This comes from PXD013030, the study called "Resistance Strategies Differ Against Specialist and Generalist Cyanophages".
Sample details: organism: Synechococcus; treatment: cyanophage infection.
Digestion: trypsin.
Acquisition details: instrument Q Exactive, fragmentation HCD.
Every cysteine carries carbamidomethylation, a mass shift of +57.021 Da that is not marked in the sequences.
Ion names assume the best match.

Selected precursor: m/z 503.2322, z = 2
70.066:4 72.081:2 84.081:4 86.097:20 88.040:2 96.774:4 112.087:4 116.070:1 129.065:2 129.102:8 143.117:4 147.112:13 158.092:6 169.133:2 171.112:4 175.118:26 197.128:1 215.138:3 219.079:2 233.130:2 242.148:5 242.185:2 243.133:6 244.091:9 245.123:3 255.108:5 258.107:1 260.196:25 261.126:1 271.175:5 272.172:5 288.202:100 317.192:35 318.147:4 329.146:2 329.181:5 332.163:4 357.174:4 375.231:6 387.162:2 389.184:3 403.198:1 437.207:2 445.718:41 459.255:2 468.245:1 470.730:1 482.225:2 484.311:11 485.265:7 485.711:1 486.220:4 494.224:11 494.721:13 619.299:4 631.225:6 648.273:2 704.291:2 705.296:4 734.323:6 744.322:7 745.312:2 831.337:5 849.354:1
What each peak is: 175.12 y1 +R | 375.23 y3 +LS | 619.30 y5 +DE | 734.32 y6 +D | 445.72 y7^2 +R | 387.16 b3 +DRD | 631.23 b5 +DE | 744.32 b6 +L | 831.34 b7 +S | 158.09 y1-NH3 | 245.12 y2-NH3 | 437.21 y7-NH3^2 | 255.11 b2-NH3 | 88.04 a1 | 494.22 precursor-H2O^2 | 494.72 precursor-NH3^2 | 86.10 imm L/I | 112.09 imm R-NH3
Match: DRDDELSR - very high
Modifications: none | Chemical formula: C38H64N14O18 | Calculated monoisotopic mass: 1004.4523 Da | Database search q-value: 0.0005